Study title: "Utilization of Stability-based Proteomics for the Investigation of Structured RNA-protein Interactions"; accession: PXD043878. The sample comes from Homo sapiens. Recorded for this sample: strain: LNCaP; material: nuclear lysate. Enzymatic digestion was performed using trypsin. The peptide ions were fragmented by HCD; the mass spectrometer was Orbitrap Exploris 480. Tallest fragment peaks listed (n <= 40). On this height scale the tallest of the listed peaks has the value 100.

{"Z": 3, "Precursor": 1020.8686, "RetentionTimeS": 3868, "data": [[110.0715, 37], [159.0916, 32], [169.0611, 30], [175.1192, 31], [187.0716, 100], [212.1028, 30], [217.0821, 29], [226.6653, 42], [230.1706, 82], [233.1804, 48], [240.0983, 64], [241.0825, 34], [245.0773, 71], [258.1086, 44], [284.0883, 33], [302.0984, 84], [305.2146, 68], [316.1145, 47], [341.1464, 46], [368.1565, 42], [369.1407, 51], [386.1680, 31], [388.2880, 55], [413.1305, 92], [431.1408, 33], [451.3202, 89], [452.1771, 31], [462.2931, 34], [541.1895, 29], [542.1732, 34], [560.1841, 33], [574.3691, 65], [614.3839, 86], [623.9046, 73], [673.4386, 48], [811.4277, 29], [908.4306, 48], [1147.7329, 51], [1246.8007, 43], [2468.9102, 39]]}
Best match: (ac)-SGEDEQQEQTIAEDLVVTK(tmtpro)YK(tmtpro)
Certainty: fairly high, 90%
Molecular formula: C120[13C]14H216N28[15N]4O48
Explained intensity: 65%
Bond coverage: 9 of 20
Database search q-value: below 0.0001
From protein: Proliferation-associated protein 2G4 (PA2G4, Q9UQ80)
Residues: 2-22
Order taken from the database: S1-G2, Q6-L15, T18-K19
Explained peaks: 451.32 [y1 +K(tmtpro)]; 614.38 [y2 +Y]; 1147.73 [y4 +TK(tmtpro)]; 574.37 [y4++]; 1246.80 [y5 +V]; 623.90 [y5++]; 673.44 [y6++ +V]; 187.07 [b2 +(ac)-SG]; 316.11 [b3 +E]; 431.14 [b4 +D]; 560.18 [b5 +E]; 169.06 [b2-H2O]; 413.13 [b4-H2O]; 542.17 [b5-H2O]; 217.08 [internal ED-CO]; 240.10 [internal EQ-H2O]; 245.08 [internal ED]; 258.11 [internal EQ]; 284.09 [internal GED-H2O]; 302.10 [internal GED]; 368.16 [internal EQQ-H2O]; 386.17 [internal EQQ]; 305.21 [whole tag]